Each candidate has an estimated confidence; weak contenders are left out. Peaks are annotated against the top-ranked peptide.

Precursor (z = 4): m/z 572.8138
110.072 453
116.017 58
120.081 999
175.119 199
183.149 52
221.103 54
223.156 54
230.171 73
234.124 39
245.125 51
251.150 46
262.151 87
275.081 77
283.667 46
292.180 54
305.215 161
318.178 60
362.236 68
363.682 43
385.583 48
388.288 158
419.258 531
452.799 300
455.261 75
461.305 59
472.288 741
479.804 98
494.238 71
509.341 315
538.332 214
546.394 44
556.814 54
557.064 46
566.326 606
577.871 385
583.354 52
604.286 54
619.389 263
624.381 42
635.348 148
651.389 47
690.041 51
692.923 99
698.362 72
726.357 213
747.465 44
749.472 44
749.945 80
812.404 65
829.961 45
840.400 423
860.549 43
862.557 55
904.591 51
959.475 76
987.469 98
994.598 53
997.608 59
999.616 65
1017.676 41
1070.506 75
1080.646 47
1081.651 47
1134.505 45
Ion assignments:
* 110.072 = imm(H)
* 120.081 = imm(F)
* 175.119 = y1
* 223.156 = int. HL-28
* 245.125 = y2-17
* 251.150 = int. HL
* 262.151 = y2
* 275.081 = int. C(+57.02)N
* 305.215 = tag ion
* 362.236 = b1
* 385.583 = y7^3
* 419.258 = b2
* 452.799 = y5^2
* 455.261 = y4-17
* 472.288 = y4
* 509.341 = y6^2
* 538.332 = a3
* 546.394 = int. LK(+304.21)
* 556.814 = precursor-64^4
* 557.064 = precursor-64^4 isotope
* 566.326 = b3
* 577.871 = y7^2
* 619.389 = y8-64^2
* 651.389 = y8^2
* 698.362 = a4
* 726.357 = b4
* 812.404 = a5
* 840.400 = b5
* 904.591 = y5
* 959.475 = a6
* 987.469 = b6
* 1017.676 = y6
* 1070.506 = b7-64
* 1134.505 = b7
Interpretation: (+304.21)-GGFC(+57.02)NFM(+15.99)HLK(+304.21)PISR
Match probability: 99%
Modified residues: a TMTpro tag on the N-terminus, carbamidomethylation on C4, oxidation on M7 and a TMTpro tag on K10; Molecular formula: C90[13C]14H164N24[15N]4O25S2; Explained intensity: 79%; Bond coverage: 12 of 13; Stretches of unproven order: P11-I12

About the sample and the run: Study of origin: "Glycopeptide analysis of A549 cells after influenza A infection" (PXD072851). Sample details: organism: Homo sapiens; influenza A virus; strain: A549; material: cells; fraction: F14. Enzymatic digestion was performed using trypsin. Dissociation method: HCD.